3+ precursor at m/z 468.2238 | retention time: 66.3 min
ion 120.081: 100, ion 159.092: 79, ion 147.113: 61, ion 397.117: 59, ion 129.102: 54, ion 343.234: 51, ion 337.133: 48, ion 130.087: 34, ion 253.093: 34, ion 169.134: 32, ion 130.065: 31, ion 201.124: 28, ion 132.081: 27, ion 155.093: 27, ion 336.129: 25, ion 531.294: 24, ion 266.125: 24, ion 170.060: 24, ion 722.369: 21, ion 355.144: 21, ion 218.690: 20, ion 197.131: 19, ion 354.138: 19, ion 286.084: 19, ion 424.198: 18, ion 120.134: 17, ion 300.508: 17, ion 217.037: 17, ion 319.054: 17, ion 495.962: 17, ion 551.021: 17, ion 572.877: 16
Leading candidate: HQTGFWDGMPVK 0.90
PTMs: none | Formula: C64H91N17O17S | Intensity explained: 44% | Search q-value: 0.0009 | Stretches of unproven order: H1-Q2, T3-G4, F5-D7, G8-M9, P10-V11
Peak assignments:
m/z 120.081: imm. F
m/z 129.102: y(1)-H2O
m/z 130.087: y(1)-NH3
m/z 147.113: y(1)
m/z 159.092: imm. W
m/z 266.125: b(2)
m/z 343.234: y(3)
m/z 424.198: b(4)
m/z 531.294: y(5)

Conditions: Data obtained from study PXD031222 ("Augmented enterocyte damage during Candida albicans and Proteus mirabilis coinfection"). Species in the dataset: Candida albicans and Proteus mirabilis HI4320. Digestion: trypsin. Acquisition instrument: Q Exactive HF.